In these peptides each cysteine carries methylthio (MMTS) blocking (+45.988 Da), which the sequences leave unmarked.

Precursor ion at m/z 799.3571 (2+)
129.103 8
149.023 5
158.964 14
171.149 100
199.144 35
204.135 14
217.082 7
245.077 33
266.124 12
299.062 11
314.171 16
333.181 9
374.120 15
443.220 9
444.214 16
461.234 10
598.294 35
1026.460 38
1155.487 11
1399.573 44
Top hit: VVDEEGDQQHQEGK, 0.99
Modified residues: none; Chemical formula: C64H100N20O28; Precursor error: -1.2 ppm; Explained intensity: 89%
Ion assignments:
129.103 → y1-H2O
171.149 → a2
199.144 → b2
204.135 → y2
217.082 → int(DE-CO)
245.077 → int(DE)
266.124 → int(QH)
314.171 → b3
333.181 → y3
374.120 → int(DEE)
444.214 → y4-NH3
461.234 → y4
598.294 → y5
1026.460 → y9
1399.573 → y12

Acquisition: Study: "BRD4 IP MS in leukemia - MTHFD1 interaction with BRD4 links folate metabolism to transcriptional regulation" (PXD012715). Sampled organism(s): Homo sapiens. Sample details: material: nuclear extract of leukemia cells; extract: BRD4 immunopurification, on-bead digest. Digested with trypsin. Spectra from Q Exactive, fragmentation method HCD.